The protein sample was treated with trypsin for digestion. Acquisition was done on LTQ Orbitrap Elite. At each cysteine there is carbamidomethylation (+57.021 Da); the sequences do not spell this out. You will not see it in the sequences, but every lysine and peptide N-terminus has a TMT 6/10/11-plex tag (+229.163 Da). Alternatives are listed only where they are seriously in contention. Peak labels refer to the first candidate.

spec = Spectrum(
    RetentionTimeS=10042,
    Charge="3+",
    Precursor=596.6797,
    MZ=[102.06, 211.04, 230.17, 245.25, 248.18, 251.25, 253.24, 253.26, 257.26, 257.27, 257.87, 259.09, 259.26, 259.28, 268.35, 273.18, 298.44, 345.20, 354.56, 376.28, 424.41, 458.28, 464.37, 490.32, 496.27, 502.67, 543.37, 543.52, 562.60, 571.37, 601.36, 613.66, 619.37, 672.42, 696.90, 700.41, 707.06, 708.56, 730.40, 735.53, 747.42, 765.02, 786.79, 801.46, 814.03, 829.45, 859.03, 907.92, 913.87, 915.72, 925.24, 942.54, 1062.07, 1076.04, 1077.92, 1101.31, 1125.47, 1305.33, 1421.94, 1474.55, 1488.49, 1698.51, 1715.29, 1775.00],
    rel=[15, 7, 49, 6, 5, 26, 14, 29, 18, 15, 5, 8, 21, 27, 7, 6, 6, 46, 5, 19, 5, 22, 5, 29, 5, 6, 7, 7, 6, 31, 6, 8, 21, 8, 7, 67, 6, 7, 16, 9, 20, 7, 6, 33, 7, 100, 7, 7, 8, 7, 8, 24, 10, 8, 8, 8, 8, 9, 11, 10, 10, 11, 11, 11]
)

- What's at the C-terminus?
  Lysine, K.

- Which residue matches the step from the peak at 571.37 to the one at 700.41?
  The observed gap, 129.04, agrees with the residue mass of glutamate (E), 129.04.

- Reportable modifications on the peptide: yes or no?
  No, nothing to report.

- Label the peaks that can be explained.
  376.28 y1+
490.32 y2+
619.37 y3+
747.42 y4+
345.20 b1+
458.28 b2+
571.37 b3+
700.41 b4+
829.45 b5+
942.54 b6+
601.36 y3-H2O+
730.40 y4-NH3+
543.37 a3+
672.42 a4+
801.46 a5+
259.09 int EE
102.06 imm. E
230.17 intact tag

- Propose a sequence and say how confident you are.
  DLIEELVQENK
Conf.: 90%

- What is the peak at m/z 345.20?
  m/z 345.20: b1+, the first residue (D), charge 1+.

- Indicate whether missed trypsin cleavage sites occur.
  None.

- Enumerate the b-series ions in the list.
  b1, b2, b3, b4, b5 and b6.